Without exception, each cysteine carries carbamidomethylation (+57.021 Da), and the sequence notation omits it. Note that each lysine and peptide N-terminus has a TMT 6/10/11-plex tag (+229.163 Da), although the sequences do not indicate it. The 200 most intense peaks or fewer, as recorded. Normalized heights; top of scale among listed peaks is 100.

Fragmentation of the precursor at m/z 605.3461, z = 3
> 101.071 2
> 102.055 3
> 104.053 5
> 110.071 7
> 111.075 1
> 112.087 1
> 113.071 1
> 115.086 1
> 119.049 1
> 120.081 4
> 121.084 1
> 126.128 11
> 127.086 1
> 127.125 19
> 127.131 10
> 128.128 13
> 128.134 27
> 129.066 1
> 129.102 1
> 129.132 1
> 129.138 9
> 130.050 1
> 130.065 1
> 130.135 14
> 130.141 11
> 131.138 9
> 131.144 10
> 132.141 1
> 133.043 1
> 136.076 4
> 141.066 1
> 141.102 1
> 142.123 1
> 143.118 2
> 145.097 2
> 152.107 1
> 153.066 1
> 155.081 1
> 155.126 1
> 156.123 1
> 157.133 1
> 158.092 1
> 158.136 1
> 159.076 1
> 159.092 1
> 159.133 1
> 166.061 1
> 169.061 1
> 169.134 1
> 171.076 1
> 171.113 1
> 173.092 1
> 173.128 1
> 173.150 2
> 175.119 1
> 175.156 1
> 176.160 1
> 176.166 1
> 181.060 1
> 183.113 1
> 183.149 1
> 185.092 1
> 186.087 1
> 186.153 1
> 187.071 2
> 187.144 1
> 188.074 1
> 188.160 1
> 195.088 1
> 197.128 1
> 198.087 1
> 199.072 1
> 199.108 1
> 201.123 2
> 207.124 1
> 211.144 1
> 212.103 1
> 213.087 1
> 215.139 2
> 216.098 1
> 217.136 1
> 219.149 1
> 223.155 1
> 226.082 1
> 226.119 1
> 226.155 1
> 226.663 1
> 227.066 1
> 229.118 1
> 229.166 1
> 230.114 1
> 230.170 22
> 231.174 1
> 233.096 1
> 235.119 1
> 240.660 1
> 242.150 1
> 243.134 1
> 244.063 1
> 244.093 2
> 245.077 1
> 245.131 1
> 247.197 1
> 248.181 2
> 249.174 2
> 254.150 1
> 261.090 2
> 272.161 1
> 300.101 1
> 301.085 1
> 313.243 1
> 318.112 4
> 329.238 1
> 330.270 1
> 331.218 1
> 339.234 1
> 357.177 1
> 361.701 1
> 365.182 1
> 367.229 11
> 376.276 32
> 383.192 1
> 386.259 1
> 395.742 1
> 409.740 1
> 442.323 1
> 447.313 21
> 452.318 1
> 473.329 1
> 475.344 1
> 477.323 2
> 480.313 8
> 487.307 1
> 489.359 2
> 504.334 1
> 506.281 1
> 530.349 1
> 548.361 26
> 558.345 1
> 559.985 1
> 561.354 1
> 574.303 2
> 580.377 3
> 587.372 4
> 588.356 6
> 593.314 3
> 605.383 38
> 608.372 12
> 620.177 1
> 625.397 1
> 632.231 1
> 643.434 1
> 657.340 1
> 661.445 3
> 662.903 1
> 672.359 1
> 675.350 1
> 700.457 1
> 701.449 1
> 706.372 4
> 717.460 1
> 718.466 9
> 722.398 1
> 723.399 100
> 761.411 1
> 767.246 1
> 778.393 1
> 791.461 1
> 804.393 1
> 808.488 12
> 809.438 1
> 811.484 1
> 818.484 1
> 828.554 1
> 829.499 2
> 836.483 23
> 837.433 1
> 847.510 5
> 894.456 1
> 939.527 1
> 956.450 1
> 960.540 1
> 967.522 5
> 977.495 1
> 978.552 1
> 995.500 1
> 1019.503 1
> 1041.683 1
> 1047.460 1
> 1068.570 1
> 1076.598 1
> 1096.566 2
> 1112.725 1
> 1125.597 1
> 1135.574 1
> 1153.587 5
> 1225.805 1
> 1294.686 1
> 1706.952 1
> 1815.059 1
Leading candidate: HLQDLMEGLTAK
Estimated confidence: 0.99
Modified residues: only the fixed ones
Elemental formula: C74[13C]8H138N18[15N]2O23S
Precursor mass error: -0.5 ppm
Backbone bonds with an ion: 11 of 11
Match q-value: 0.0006
From protein: DNA topoisomerase 1 (TOP1, P11387)
Protein's organism: Homo sapiens
Neutral mass: 1813.016 Da
Residues the ladder does not order: none
Annotation:
723.399: b4+
376.276: y1+
128.134: tag reporter
548.361: y3+
836.483: b5+
230.170: tag ion
447.313: y2+
127.125: tag reporter
130.135: tag reporter
128.128: tag reporter
808.488: a5+
608.372: b3+
367.229: b1+
130.141: tag reporter
126.128: tag reporter
127.131: tag reporter
131.144: tag reporter
718.466: y5+
129.138: tag reporter
131.138: tag reporter
480.313: b2+
110.071: H immonium
104.053: M immonium
967.522: b6+
1153.587: b8+
847.510: y6+
318.112: int. MEG
706.372: b4-NH3+
661.445: y4+
580.377: a3+
102.055: E immonium
261.090: int. ME
244.093: int. QD
215.139: int. LT
829.499: y6-H2O+
1096.566: b7+
101.071: Q immonium
187.071: int. EG
145.097: int. TA-CO
143.118: int. GL-CO
201.123: int. DL-CO
231.174: tag ion M+1
272.161: int. GLT
339.234: a1+
254.150: int. GLT-H2O
129.132: tag reporter
700.457: y5-H2O+
357.177: int. LQD
452.318: a2+
173.092: int. TA
978.552: y7+
530.349: y3-H2O+
939.527: a6+
197.128: int. LT-H2O
171.113: int. GL
233.096: int. ME-CO
1135.574: b8-H2O+
155.081: int. TA-H2O
229.118: int. DL
187.144: int. LT-CO
217.136: int. LM-CO
169.061: int. EG-H2O
300.101: int. MEG-H2O
409.740: b5-H2O++
245.131: int. LM
159.076: int. EG-CO
111.075: H immonium M+1
240.660: b2++
242.150: int. LQ
960.540: y7-H2O+
1068.570: a7+
643.434: y4-H2O+
188.074: int. EG M+1
216.098: int. QD-CO
1125.597: a8+
132.141: tag reporter M+1

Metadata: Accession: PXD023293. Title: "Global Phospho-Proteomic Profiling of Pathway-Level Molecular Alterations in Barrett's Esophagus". Sample: Homo sapiens. Sample conditions: material: esophageal biopsy; multiplexed: Barrett's esophagus, paired adjacent normal and non-Barrett's control biopsies. The digesting enzyme was trypsin. MS used: Q Exactive HF-X. The software merged each recognised isotope cluster into one peak at charge 1.